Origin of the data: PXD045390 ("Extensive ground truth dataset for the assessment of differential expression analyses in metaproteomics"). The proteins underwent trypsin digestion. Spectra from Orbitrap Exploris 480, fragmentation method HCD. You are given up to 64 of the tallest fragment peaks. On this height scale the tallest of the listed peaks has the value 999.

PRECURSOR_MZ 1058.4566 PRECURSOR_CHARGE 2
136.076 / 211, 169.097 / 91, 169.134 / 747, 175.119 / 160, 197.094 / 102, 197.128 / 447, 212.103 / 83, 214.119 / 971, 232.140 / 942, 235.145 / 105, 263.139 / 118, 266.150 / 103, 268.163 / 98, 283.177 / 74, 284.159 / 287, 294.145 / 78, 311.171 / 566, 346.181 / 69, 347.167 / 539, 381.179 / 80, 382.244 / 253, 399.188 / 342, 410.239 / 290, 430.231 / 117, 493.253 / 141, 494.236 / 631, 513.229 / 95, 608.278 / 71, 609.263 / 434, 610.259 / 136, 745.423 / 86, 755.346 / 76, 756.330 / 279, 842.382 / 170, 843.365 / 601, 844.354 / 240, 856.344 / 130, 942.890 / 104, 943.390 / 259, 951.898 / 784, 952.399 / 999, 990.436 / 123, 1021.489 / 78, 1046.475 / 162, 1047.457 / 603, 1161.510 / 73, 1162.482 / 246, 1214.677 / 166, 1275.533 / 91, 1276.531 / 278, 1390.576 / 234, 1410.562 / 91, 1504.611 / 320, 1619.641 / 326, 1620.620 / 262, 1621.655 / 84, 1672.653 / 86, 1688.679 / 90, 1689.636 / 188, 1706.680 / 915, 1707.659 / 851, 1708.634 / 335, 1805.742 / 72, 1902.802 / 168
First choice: VNPVSDNNNDGFSFDFN[+0.9840]GR
Assignment confidence: 0.98
PTMs: deamidation on N17
Chemical formula: C90H126N26O34
Error: +2.7 ppm
Matched intensity: 76%
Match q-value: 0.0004
Neutral mass: 2114.899 Da
Residues whose order the peaks leave open: V1-N2
Peak identities: 169.13 -> PV-CO internal, 175.12 -> y1, 197.09 -> b2-NH3, 197.13 -> PV internal, 212.10 -> NP internal, 214.12 -> b2, 232.14 -> y2, 266.15 -> PVS-H2O internal, 283.18 -> a3, 284.16 -> PVS internal, 294.15 -> b3-NH3, 311.17 -> b3, 347.17 -> y3, 382.24 -> a4, 399.19 -> PVSD internal, 410.24 -> b4, 494.24 -> y4, 513.23 -> PVSDN internal, 609.26 -> y5, 756.33 -> y6, 843.37 -> y7, 942.89 -> y17-H2O++, 943.39 -> y17-NH3++, 951.90 -> y17++, 952.40 -> y17++ isotope, 990.44 -> y8, 1047.46 -> y9, 1162.48 -> y10, 1276.53 -> y11, 1390.58 -> y12, 1504.61 -> y13, 1619.64 -> y14, 1689.64 -> y15-NH3, 1706.68 -> y15, 1805.74 -> y16, 1902.80 -> y17